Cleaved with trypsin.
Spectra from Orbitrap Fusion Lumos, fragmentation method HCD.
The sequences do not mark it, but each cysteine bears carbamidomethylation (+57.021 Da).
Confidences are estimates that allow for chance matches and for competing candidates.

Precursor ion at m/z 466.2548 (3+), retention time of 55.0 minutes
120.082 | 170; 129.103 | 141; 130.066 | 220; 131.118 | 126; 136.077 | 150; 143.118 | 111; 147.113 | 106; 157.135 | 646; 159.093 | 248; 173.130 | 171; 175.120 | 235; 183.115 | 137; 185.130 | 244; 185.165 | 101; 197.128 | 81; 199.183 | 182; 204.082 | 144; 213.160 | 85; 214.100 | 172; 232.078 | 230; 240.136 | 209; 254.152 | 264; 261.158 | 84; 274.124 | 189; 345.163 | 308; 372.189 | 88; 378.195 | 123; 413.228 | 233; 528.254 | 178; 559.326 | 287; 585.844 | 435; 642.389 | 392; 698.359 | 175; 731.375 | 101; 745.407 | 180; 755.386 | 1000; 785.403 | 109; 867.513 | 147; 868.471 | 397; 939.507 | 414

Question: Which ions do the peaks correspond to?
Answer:
157.135  a2
175.120  y1
185.130  b2
204.082  int(CA-CO)
232.078  int(CA)
274.124  int(LC)
345.163  int(LCA)
378.195  y7++
413.228  y3
528.254  y4
698.359  y6
755.386  y7
868.471  y8
939.507  y9

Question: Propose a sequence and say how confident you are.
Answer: AILCAIGGLDTHR, probability 98%

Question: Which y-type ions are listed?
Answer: y1, y3, y4, y6, y7, y8 and y9.

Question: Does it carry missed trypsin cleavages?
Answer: No site was missed.

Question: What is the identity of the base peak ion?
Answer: The signal at m/z 755.386 is annotated y7: the last 7 residues (GGLDTHR), charge 1+.